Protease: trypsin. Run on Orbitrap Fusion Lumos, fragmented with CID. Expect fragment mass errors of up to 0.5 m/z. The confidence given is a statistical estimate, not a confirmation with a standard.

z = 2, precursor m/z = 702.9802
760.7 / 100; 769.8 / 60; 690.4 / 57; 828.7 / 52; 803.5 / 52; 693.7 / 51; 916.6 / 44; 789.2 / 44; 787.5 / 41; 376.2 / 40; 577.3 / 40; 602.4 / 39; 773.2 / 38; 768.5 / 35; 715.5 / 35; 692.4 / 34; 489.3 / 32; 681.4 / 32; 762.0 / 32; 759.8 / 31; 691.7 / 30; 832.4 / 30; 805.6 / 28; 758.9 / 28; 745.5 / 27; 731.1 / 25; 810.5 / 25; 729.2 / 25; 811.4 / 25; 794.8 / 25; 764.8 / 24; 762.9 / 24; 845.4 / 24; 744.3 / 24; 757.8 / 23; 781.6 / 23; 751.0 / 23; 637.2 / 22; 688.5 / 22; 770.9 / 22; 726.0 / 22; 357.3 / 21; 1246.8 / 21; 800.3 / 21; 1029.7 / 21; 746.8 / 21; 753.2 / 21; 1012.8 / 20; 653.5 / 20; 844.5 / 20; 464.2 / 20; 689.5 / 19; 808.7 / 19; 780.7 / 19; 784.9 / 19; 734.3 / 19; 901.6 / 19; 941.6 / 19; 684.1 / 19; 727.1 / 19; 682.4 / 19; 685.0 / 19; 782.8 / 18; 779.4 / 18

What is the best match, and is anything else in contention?
[TMT6plex]-YALLLLLK[TMT6plex] (prob. 98%)

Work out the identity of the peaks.
y1 = 376.2, b2 = 464.2, y2 = 489.3, b3 = 577.3, y3 = 602.4, b4 = 690.4, precursor-H2O++ = 693.7, y4 = 715.5, b5 = 803.5, y5 = 828.7, b6 = 916.6, y6 = 941.6, y7 = 1012.8, b7 = 1029.7

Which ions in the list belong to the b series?
b2, b3, b4, b5, b6 and b7.

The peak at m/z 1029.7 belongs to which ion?
The m/z 1029.7 peak is b7, meaning the first 7 residues (YALLLLL), charge 1+.